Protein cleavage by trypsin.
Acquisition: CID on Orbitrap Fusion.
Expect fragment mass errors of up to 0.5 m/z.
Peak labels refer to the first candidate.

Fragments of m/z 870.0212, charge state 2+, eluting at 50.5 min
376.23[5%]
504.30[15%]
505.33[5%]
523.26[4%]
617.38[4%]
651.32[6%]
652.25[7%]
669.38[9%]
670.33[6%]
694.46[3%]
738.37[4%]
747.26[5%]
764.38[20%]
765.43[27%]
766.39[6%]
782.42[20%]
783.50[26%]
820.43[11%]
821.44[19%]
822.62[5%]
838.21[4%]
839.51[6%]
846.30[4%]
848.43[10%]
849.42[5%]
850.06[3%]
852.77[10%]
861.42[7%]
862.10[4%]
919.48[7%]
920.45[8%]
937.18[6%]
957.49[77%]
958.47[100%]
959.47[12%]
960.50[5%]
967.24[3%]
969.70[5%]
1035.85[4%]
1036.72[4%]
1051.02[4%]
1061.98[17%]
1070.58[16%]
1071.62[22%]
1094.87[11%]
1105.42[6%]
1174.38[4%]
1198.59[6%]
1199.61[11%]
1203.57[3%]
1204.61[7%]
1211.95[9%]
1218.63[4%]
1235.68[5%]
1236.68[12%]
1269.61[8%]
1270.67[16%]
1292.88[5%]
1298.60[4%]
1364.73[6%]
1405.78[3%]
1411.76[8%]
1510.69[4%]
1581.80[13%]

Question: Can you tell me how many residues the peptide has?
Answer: Residues: 15.

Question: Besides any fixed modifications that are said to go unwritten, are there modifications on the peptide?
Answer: Yes, this peptide has a TMT 6/10/11-plex tag on K15.

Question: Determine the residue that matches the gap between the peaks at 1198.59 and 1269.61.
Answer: Delta = 71.02; match: alanine (A) (residue mass 71.04).

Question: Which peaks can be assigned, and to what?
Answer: {"376.23": "y1", "504.30": "y3", "617.38": "y4", "957.49": "y7", "1070.58": "y8", "1198.59": "y9", "1269.61": "y10", "669.38": "b7", "782.42": "b8", "1235.68": "b12", "1364.73": "y11-H2O", "523.26": "b6-H2O", "651.32": "b7-H2O", "652.25": "b7-NH3", "764.38": "b8-H2O", "765.43": "b8-NH3", "1218.63": "b12-NH3", "505.33": "y3 M+1", "766.39": "b8-NH3 M+1"}

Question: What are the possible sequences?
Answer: LAATIAQLPDQIGAK[+229.1629] (prob. 99%)

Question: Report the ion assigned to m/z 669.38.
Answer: The peak at m/z 669.38 is assigned to b7, which represents the first 7 residues (LAATIAQ), charge 1+.